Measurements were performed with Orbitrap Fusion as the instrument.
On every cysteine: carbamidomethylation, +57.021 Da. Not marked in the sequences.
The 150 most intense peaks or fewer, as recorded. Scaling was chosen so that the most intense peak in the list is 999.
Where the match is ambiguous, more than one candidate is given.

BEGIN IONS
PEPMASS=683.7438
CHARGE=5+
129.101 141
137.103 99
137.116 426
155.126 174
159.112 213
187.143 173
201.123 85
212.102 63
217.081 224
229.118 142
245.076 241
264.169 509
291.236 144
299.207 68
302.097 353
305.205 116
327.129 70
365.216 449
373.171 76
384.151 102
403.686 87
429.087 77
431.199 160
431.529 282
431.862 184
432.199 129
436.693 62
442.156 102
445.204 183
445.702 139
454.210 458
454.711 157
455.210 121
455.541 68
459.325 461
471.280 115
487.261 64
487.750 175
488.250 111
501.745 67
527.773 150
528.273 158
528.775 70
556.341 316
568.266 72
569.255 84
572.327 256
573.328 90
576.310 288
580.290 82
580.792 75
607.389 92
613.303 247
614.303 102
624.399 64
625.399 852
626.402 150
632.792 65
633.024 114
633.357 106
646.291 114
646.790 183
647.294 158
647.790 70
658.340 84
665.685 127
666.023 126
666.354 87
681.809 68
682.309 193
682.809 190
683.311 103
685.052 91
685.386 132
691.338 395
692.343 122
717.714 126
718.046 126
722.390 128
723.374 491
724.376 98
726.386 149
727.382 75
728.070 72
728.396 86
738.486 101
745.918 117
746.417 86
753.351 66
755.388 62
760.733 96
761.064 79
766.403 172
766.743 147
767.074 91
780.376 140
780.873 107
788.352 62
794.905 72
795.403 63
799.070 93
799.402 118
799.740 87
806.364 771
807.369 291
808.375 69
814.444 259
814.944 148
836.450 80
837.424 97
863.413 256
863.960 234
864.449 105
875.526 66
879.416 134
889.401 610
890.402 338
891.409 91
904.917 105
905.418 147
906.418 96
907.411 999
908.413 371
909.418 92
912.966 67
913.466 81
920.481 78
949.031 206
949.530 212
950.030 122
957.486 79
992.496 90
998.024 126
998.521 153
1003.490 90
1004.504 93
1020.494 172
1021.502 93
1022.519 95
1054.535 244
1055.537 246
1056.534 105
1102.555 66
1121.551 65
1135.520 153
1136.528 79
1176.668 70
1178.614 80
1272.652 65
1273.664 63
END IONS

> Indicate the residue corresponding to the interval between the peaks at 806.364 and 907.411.
The spacing of 101.047 matches threonine (T), whose residue mass is 101.048.

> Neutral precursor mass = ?
It is 3413.683 Da, since (m/z − 1.00728) × 5 gives that value.

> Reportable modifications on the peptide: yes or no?
Yes, namely a heavy SILAC label on R1, phosphorylation on S27, a heavy SILAC label on K30 and a heavy SILAC label on K31.

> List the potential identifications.
R[Label:13C(6)15N(4)]PTPNDDTLDEGVGLVHSNIATEHIPS[Phospho]PAK[Label:13C(6)15N(2)]K[Label:13C(6)15N(2)] (0.99)

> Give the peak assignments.
- 137.116: y1-H2O
- 155.126: y1
- 201.123: internal LD-CO
- 212.102: internal PN
- 217.081: internal DT
- 229.118: internal LD
- 245.076: internal DE
- 264.169: b2
- 291.236: y2
- 302.097: internal DEG
- 305.205: internal PAK[Label:13C(6)15N(2)]
- 327.129: internal PND
- 365.216: b3
- 403.686: b7 2+
- 442.156: internal PNDD
- 445.204: b8-H2O 2+
- 445.702: b8-H2O 2+ 13C
- 454.210: b8 2+
- 454.711: b8 2+ 13C
- 455.210: b8 2+ 13C2
- 459.325: y4
- 487.261: y8 2+
- 501.745: b9-H2O 2+
- 568.266: b10 2+
- 569.255: internal PS[Phospho]PAK[Label:13C(6)15N(2)]
- 576.310: b5
- 625.399: y6-H3PO4
- 626.402: y6-H3PO4 13C
- 632.792: b11 2+
- 665.685: y18 3+
- 666.023: y18 3+ 13C
- 666.354: y18 3+ 13C2
- 691.338: b6
- 692.343: b6 13C
- 717.714: y20 3+
- 718.046: y20 3+ 13C
- 723.374: y6
- 724.376: y6 13C
- 738.486: y7-H3PO4
- 745.918: y14-H3PO4 2+
- 746.417: y14-H3PO4 2+ 13C
- 760.733: y21 3+
- 761.064: y21 3+ 13C
- 788.352: b7-H2O
- 794.905: y14 2+
- 795.403: y14 2+ 13C
- 799.070: y22 3+
- 799.402: y22 3+ 13C
- 799.740: y22 3+ 13C2
- 806.364: b7
- 807.369: b7 13C
- 808.375: b7 13C2
- 814.444: y15-H3PO4 2+
- 814.944: y15-H3PO4 2+ 13C
- 836.450: y7
- 879.416: a8
- 889.401: b8-H2O
- 890.402: b8-H2O 13C
- 891.409: b8-H2O 13C2
- 907.411: b8
- 908.413: b8 13C
- 909.418: b8 13C2
- 912.966: y16 2+
- 913.466: y16 2+ 13C
- 949.031: y18-H3PO4 2+
- 949.530: y18-H3PO4 2+ 13C
- 950.030: y18-H3PO4 2+ 13C2
- 992.496: a9
- 998.024: y18 2+
- 998.521: y18 2+ 13C
- 1020.494: b9
- 1021.502: b9 13C
- 1022.519: b9 13C2
- 1102.555: y9
- 1135.520: b10
- 1136.528: b10 13C
- 1176.668: y11-H3PO4

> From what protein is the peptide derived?
Hydroxymethylglutaryl-CoA synthase, cytoplasmic (HMGCS1, Q01581), residues 469 to 499.

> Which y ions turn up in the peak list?
y1, y2, y4, y6, y7, y8, y9, y14, y16, y18, y20, y21 and y22.

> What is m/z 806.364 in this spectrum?
m/z 806.364 is assigned as b7, that is, the first 7 residues (RPTPNDD), charge 1+.

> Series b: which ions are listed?
b2, b3, b5, b6, b7, b8, b9, b10 and b11.